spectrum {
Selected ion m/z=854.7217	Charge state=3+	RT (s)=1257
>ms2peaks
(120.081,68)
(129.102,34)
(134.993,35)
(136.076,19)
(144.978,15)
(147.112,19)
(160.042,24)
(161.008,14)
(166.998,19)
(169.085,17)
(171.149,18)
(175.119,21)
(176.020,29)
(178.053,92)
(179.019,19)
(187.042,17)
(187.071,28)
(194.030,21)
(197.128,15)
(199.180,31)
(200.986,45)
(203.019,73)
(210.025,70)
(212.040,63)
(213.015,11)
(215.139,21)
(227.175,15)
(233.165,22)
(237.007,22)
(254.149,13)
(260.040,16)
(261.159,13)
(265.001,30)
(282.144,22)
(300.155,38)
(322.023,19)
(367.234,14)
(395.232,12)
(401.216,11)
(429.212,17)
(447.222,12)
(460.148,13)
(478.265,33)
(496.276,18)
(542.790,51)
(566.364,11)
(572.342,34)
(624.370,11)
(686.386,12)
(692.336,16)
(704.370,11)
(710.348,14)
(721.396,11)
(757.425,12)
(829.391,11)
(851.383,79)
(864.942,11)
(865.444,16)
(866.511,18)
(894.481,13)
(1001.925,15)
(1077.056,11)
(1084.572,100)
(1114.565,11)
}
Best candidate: EGLFLDADPC(+57.02)SDQGYHANPGATVK (0.90)
Mods: carbamidomethylation on C10 | Chemical formula: C110H164N30O39S | Error: -2.3 ppm | Share of listed intensity explained: 27% | Backbone bonds with an ion: 11 of 23 | Source protein: SHC SH2 domain-binding protein 1 (Shcbp1, Q9Z179) | Position in protein: 34-57 | Taxon: Mus musculus | Precursor neutral mass: 2561.143 Da | Stretches of unproven order: E1-G2, D6-D8, P9-Q13, G14-Y15, P19-V23
Marked peaks:
120.081 → immonium F
129.102 → y1-H2O
136.076 → immonium Y
147.112 → y1
187.071 → b2
282.144 → b3-H2O
300.155 → b3
429.212 → b4-H2O
447.222 → b4
460.148 → int(DPC(+57.02)S)
572.342 → y6
686.386 → y7
757.425 → y8
851.383 → y16++
894.481 → y9
1001.925 → y19++
1114.565 → y11

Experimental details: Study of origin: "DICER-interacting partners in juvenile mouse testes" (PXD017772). Taxon: Mus musculus. Recorded for this sample: material: testis lysate; time: 17-18 days postpartum; treatment: anti-DICER immunoprecipitation; extract: immunoprecipitate, on-bead trypsin digest. Proteolysis was carried out with trypsin. Mass spectrometer Q Exactive HF-X, fragmentation HCD.